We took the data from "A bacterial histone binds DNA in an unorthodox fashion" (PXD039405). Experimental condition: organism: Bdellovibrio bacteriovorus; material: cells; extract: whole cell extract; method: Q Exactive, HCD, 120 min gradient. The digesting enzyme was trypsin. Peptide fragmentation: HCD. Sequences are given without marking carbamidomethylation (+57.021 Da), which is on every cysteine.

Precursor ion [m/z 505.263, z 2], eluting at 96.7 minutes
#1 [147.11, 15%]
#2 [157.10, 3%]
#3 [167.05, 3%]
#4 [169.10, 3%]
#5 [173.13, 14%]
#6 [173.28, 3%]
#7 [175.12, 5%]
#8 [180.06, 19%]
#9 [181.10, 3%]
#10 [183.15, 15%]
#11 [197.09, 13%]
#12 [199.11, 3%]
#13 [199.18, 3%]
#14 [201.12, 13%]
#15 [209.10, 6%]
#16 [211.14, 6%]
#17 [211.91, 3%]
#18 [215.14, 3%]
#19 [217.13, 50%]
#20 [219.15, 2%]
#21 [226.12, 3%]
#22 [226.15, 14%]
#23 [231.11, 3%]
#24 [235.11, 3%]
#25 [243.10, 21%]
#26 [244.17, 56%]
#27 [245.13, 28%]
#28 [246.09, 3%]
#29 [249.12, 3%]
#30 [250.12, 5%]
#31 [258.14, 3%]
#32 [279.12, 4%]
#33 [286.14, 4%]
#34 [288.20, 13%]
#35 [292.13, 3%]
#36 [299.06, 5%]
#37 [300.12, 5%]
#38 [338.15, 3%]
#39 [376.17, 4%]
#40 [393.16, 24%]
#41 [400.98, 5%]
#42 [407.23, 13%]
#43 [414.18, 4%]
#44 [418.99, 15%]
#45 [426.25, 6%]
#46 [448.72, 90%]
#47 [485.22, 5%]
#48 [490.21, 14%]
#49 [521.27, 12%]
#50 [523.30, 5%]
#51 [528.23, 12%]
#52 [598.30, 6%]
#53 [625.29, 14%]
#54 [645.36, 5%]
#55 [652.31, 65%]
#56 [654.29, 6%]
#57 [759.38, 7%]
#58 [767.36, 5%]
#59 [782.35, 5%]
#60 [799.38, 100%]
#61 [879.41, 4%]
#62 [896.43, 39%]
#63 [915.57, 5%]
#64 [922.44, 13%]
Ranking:
* IPFMNYPK (medium)
* LPFMNYPK (very low)
Observed mass: 1008.511 Da
Peak labels (best match):
  799.38 y6
  448.72 y7++
  652.31 y5
  244.17 y2
  217.13 int. PF-CO
  896.43 y7
  245.13 int. PF
  393.16 int. FMN
  147.11 y1
  183.15 a2
  490.21 int. PFMN
  226.15 y2-H2O
  407.23 y3
  521.27 y4
  211.14 b2
  782.35 y6-NH3
  879.41 y7-NH3
  376.17 int. PFM
  279.12 int. FM
  246.09 int. MN